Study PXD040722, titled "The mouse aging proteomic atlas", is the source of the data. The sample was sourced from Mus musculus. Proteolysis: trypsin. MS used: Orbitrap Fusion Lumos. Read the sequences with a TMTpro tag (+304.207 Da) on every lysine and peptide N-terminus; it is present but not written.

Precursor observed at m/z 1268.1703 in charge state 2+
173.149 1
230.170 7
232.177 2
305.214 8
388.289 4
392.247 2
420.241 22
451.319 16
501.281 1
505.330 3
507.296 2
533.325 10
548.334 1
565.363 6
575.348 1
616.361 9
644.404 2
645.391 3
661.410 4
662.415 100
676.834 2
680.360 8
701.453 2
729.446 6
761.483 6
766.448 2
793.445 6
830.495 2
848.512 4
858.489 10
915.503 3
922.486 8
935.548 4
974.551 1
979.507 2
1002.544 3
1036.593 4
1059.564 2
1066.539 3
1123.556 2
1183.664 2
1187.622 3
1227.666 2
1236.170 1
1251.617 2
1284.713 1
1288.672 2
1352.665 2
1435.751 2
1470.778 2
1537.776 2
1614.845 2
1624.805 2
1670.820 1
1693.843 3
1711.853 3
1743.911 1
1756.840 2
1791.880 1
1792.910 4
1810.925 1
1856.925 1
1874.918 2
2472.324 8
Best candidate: DLM[Oxidation]LEGSGQTFTSSVPNK
Posterior probability: 99%
Mods: oxidation on M3 | Molecular formula: C97[13C]14H181N23[15N]4O37S | Calculated monoisotopic mass: 2534.3183 Da | Explained intensity: 79% | Cleavages seen: 17 of 17 | Observed mass: 2534.326 Da | Residues the ladder does not order: none
Identified fragments: 305.214 tag ion | 392.247 a1 | 420.241 b1 | 451.319 y1 | 505.330 a2 | 533.325 b2 | 548.334 y2-NH3 | 565.363 y2 | 616.361 b3-CH4SO | 644.404 y3-H2O | 645.391 y3-NH3 | 662.415 y3 | 680.360 b3 | 729.446 b4-CH4SO | 761.483 y4 | 793.445 b4 | 848.512 y5 | 858.489 b5-CH4SO | 915.503 b6-CH4SO | 922.486 b5 | 935.548 y6 | 979.507 b6 | 1002.544 b7-CH4SO | 1036.593 y7 | 1059.564 b8-CH4SO | 1066.539 b7 | 1123.556 b8 | 1183.664 y8 | 1187.622 b9-CH4SO | 1236.170 p-CH4SO^2 | 1251.617 b9 | 1284.713 y9 | 1288.672 b10-CH4SO | 1352.665 b10 | 1756.840 b14-H2O